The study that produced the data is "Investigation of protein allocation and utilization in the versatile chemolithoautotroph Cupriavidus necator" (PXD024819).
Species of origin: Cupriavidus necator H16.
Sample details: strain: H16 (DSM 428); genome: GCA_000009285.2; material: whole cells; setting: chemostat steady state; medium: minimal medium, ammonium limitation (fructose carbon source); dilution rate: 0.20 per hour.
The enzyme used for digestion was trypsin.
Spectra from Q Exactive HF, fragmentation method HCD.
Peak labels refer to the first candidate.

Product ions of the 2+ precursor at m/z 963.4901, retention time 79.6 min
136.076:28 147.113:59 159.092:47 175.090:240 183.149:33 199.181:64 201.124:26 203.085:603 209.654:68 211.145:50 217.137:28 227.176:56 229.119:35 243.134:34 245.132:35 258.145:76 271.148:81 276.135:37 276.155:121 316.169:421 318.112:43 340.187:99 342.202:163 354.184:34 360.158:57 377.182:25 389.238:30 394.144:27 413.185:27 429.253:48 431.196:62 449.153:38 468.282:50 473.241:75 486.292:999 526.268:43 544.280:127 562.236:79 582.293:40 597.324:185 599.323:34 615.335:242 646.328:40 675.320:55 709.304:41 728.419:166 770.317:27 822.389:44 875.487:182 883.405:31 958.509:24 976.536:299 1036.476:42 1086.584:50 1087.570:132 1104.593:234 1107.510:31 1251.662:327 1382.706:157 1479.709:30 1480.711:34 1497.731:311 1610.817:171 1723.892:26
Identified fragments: {"147.11": "y1", "276.16": "y2", "389.24": "y3", "486.29": "y4", "615.34": "y5", "728.42": "y6", "875.49": "y7", "976.54": "y8", "1104.59": "y9", "1251.66": "y10", "1382.71": "y11", "1497.73": "y12", "1610.82": "y13", "1723.89": "y14", "203.09": "b2", "316.17": "b3", "429.25": "b4", "544.28": "b5", "675.32": "b6", "822.39": "b7", "258.15": "y2-H2O", "468.28": "y4-H2O", "597.32": "y5-H2O", "1086.58": "y9-H2O", "1087.57": "y9-NH3", "1479.71": "y12-H2O", "1480.71": "y12-NH3", "526.27": "b5-H2O", "175.09": "a2", "183.15": "internal PL-CO", "199.18": "internal IL-CO", "201.12": "internal LD-CO", "211.15": "internal PL", "217.14": "internal MI-CO", "227.18": "internal IL", "229.12": "internal LD", "243.13": "internal IE", "245.13": "internal MI", "276.14": "internal FQ", "340.19": "internal IEP", "342.20": "internal ILD", "360.16": "internal LDM", "377.18": "internal FQT", "394.14": "internal DMF", "473.24": "internal MILD"}
Top hit: AMILDMFQTFIEPLEK
Reliability: 0.99
PTMs: none; Formula: C89H140N18O25S2; Theoretical neutral mass: 1924.9678 Da; Share of listed intensity explained: 89%; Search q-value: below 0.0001; Species: Cupriavidus necator; Residues whose order the peaks leave open: A1-M2